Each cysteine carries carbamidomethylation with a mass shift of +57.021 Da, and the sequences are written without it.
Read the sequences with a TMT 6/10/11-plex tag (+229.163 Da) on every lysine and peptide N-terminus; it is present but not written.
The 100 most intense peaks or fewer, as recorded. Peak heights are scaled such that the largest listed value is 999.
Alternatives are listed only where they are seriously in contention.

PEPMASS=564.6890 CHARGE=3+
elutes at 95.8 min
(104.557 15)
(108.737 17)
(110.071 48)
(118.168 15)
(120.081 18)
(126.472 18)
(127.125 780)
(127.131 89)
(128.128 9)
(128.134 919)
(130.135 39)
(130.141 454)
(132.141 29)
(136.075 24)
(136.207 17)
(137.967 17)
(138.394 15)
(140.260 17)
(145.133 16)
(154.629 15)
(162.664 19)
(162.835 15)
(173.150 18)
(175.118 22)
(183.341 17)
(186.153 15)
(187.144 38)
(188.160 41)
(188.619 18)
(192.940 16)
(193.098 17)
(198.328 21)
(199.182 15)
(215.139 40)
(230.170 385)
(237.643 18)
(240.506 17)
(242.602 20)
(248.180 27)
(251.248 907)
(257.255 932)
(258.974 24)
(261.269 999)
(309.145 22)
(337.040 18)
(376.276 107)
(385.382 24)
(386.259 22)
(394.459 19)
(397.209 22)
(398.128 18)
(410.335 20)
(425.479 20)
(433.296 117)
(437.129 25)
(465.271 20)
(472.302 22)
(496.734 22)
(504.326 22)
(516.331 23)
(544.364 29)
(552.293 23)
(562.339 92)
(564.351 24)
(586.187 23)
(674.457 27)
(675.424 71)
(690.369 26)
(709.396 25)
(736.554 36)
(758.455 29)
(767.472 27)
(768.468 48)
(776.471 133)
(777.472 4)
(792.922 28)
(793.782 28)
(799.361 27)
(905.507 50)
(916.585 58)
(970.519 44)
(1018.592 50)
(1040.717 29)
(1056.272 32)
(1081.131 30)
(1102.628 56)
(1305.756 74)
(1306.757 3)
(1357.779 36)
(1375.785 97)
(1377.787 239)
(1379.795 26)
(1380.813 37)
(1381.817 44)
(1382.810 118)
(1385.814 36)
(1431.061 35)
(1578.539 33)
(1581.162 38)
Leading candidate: SKLETLEGK 0.90
Mods: only the fixed ones | Molecular formula: C67[13C]12H137N14[15N]3O22 | Monoisotopic mass: 1691.0438 Da | Mass error: +0.8 ppm | Explained intensity: 40% | Protein's organism: Mytilus galloprovincialis | Order not fixed by the main ion series: S1-K2
Annotated peaks:
reporter: 127.125
reporter: 127.131
reporter: 128.128
reporter: 128.134
reporter: 130.135
reporter: 130.141
intact tag: 230.170
y1: 376.276
y2: 433.296
y3: 562.339
b2: 674.457
y4: 675.424
y5-H2O: 758.455
y5: 776.471
y5 13C: 777.472
y6: 905.507
b4: 916.585
y7: 1018.592

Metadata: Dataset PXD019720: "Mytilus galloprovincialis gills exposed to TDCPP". The specimen is from Mytilus galloprovincialis. Protein cleavage by trypsin. MS used: LTQ Orbitrap Elite.